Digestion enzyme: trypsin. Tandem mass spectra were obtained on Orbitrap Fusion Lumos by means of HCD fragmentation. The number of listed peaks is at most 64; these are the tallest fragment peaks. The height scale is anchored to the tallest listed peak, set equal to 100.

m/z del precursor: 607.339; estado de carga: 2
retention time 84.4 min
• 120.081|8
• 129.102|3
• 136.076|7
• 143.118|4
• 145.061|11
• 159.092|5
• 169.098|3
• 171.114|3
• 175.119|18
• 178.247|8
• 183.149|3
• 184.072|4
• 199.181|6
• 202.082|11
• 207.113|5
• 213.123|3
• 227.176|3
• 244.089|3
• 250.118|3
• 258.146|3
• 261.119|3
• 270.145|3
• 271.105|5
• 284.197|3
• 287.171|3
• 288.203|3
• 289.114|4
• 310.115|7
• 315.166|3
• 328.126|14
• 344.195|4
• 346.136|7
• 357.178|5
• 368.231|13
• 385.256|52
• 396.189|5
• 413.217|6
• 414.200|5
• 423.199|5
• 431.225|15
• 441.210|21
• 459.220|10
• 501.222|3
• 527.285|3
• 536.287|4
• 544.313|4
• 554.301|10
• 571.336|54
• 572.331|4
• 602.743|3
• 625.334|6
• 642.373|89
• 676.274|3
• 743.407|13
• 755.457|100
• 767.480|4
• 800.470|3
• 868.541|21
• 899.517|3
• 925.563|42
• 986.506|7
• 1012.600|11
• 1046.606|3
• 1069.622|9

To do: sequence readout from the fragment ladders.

Charge 2+ and m/z 607.339 put the neutral mass of the precursor at 1212.663 Da.

The y series goes from the C-terminus, and its starting value is water plus a proton (19.018):
y1 175.119: +156.101 = R
y2 288.203: +113.084 = L/I
y3 385.256: +97.053 = P
y4 571.336: +186.080 = W
y5 642.373: +71.037 = A
y6 755.457: +113.084 = L/I
y7 868.541: +113.084 = L/I
y8 925.563: +57.022 = G
y9 1012.600: +87.037 = S
y10 1069.622: +57.022 = G
How far from the last y ion to MH+? 144.05 = a gap that may be G + S (this step gives no order)

b ladder from the N-terminus, baseline proton = 1.007:
b2 145.061: +144.054 = a gap that may be G + S (this step gives no order)
b3 202.082: +57.021 = G
b4 289.114: +87.032 = S
b5 346.136: +57.022 = G
b6 459.220: +113.084 = L/I

Result: [144.054 Da]GSGLLAWPLR, incomplete where a mass is shown. Any L could be I.

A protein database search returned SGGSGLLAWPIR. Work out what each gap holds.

The gap of 144.054 is SG, calculated 144.053.
Its calculated mass is 1212.662 Da, and the precursor gives 1212.663.

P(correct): 99%
Peak identities: 175.12 = y1 +R | 288.20 = y2 +I | 385.26 = y3 +P | 571.34 = y4 +W | 642.37 = y5 +A | 755.46 = y6 +L | 868.54 = y7 +L | 925.56 = y8 +G | 1012.60 = y9 +S | 1069.62 = y10 +G | 145.06 = b2 +SG | 202.08 = b3 +G | 289.11 = b4 +S | 346.14 = b5 +G | 459.22 = b6 +L | 368.23 = y3-NH3 | 184.07 = b3-H2O | 271.11 = b4-H2O | 328.13 = b5-H2O | 441.21 = b6-H2O | 625.33 = b8-H2O | 261.12 = a4 | 431.23 = a6 | 143.12 = internal-GL-CO | 171.11 = internal-GL | 199.18 = internal-LL-CO | 227.18 = internal-LL | 258.15 = internal-SGL | 284.20 = internal-GLL | 315.17 = internal-GSGL | 159.09 = Imm-W